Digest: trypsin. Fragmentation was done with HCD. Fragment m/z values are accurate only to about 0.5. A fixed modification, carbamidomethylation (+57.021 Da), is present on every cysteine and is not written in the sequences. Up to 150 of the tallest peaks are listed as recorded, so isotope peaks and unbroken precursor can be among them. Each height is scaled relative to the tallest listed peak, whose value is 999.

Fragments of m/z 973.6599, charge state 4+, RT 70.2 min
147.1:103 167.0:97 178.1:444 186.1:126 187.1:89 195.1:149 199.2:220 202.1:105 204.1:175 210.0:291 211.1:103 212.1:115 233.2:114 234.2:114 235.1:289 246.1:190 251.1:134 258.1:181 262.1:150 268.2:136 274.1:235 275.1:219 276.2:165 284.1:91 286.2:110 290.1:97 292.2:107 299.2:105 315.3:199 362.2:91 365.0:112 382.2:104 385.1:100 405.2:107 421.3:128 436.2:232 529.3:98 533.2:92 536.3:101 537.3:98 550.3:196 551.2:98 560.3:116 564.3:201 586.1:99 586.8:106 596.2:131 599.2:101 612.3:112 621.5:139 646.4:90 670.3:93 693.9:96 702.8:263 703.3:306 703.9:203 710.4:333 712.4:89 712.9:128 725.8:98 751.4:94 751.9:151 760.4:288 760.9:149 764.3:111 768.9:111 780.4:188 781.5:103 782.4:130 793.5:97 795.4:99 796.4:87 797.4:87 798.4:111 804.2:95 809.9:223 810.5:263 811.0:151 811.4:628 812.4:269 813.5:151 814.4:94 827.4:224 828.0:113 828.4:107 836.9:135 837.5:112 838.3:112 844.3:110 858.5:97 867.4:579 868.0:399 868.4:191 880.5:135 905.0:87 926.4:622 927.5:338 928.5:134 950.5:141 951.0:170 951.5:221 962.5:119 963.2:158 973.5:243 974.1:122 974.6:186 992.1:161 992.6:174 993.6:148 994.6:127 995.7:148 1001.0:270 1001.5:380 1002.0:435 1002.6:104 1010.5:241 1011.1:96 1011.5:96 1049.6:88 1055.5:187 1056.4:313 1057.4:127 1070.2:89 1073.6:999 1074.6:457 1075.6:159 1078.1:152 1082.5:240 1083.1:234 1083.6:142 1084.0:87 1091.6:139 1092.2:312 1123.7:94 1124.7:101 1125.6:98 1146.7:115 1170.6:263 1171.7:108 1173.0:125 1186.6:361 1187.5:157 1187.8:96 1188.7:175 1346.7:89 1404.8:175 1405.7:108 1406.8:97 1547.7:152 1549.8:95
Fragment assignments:
550.3  y(4)
564.3  b(5)
621.5  b(6)
710.4  y(5)
760.4  b(14)^2
811.4  y(6)
812.4  y(6) M+1
867.4  b(16)^2
926.4  y(7)
927.5  y(7) M+1
1055.5  y(8)-H2O
1073.6  y(8)
1074.6  y(8) M+1
1186.6  y(9)
1187.5  y(9) M+1
1346.7  y(10)
1547.7  y(12)
Potential peptides:
1. LTDPHGPFAQCHSAVDPSTYYSNCLFDTCNCEK [0.99]
Modifications: only the fixed ones; Molecular formula: C165H239N45O57S4; Monoisotopic mass: 3890.6069 Da; Precursor error: +0.9 ppm; Matched intensity: 23%